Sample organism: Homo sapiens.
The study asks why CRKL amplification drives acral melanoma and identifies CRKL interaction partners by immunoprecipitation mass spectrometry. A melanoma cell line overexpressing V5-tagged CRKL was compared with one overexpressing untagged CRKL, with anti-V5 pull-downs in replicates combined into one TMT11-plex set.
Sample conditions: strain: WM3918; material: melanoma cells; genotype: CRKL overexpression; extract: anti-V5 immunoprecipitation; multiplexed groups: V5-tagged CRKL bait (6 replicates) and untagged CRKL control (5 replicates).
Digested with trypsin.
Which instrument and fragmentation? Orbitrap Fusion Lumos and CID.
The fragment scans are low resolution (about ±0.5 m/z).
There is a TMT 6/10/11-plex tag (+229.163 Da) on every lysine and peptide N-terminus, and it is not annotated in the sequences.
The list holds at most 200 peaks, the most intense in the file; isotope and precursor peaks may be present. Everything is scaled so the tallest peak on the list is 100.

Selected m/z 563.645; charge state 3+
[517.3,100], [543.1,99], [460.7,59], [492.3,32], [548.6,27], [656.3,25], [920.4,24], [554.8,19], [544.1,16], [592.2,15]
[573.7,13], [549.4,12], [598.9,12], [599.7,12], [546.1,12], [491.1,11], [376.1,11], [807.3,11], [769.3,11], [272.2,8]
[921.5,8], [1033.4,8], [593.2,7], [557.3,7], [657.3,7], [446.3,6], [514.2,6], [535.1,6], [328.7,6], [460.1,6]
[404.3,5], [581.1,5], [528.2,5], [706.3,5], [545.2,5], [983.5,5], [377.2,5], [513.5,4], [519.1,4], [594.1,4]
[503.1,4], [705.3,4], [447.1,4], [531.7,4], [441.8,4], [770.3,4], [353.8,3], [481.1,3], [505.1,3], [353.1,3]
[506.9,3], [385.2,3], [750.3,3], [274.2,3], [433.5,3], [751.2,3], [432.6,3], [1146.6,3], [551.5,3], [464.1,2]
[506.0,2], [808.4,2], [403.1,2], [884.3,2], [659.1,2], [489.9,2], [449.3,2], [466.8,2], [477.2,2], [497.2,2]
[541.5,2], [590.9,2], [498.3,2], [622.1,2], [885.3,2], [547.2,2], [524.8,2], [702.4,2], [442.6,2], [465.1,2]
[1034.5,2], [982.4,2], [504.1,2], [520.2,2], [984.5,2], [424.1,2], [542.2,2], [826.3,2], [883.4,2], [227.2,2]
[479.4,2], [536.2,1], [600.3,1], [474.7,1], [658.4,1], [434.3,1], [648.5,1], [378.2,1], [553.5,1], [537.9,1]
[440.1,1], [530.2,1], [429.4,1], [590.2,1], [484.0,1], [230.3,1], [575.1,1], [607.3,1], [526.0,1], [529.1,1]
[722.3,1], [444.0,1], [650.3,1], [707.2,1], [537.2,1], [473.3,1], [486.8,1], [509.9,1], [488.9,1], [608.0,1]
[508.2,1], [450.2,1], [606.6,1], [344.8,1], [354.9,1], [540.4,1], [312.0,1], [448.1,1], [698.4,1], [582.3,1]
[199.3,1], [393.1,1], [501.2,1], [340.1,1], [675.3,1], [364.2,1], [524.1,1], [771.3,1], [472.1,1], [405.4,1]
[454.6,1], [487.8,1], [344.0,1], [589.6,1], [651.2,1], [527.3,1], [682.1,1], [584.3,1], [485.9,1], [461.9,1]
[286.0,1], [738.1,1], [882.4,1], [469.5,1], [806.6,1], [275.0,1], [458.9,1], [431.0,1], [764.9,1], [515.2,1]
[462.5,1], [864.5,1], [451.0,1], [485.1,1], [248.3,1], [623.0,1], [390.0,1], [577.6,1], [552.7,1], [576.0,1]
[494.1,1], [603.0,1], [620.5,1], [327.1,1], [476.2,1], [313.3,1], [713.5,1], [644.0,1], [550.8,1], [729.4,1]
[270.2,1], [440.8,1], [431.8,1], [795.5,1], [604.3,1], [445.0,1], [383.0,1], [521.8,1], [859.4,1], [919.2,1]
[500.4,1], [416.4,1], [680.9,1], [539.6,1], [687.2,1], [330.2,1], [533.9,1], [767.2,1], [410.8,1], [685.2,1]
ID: M(ox)GFPEIILPGDVR, 0.99
Modified residues: oxidation on M1
Intensity explained: 53%
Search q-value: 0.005
Protein's organism: Homo sapiens
Observed mass: 1687.913 Da
Fragment ions: 517.3 -> b7^2+; 543.1 -> y5; 460.7 -> b6^2+; 656.3 -> y6; 920.4 -> b6; 554.8 -> y10^2+; 544.1 -> y5 M+1; 573.7 -> b8^2+; 546.1 -> y10-H2O^2+ or y10-NH3^2+; 376.1 -> y7-H2O^2+; 807.3 -> b5; 769.3 -> y7; 272.2 -> y5^2+; 921.5 -> b6 M+1; 1033.4 -> b7; 657.3 -> y6 M+1; 328.7 -> y6^2+; 581.1 -> b3; 441.8 -> y8^2+; 770.3 -> y7 M+1; 385.2 -> y7^2+; 274.2 -> y2; 1146.6 -> b8; 808.4 -> b5 M+1; 1034.5 -> b7 M+1; 582.3 -> b3 M+1